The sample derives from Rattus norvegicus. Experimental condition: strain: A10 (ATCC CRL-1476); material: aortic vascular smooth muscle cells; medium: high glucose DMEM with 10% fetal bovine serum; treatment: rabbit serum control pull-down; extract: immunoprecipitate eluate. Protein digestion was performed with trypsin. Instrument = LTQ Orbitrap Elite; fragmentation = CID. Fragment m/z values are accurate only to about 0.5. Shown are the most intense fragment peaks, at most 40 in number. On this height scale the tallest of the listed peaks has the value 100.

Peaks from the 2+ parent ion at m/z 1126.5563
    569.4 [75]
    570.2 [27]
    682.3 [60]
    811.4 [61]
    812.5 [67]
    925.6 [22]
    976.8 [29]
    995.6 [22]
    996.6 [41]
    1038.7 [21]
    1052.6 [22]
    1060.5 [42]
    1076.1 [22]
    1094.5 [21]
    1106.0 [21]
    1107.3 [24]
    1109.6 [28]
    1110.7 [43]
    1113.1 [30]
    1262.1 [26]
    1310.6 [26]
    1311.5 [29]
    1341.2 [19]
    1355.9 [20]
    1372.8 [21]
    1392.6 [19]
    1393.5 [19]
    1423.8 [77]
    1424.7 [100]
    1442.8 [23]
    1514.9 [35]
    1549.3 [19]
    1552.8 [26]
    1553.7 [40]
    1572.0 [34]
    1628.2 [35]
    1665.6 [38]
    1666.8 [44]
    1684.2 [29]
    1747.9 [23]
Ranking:
#1 [Carbamidomethyl]-EYFGQFGEIEAIELPIDPK [very low, 15%]
#2 EYFGQFGE[Carbamidomethyl]IEAIELPIDPK [very low, 15%]
Localization is not certain.
Neutral mass: 2251.098 Da
Explained peaks (top candidate): 569.4 = y5; 995.6 = y9; 1423.8 = y13; 812.5 = b6-17; 1310.6 = b11-18; 1311.5 = b11-17; 1666.8 = b14-17; 682.3 = b5 or y6; 811.4 = y7 or b6-18; 1552.8 = y14-18 or b13-18; 570.2 = y5 M+1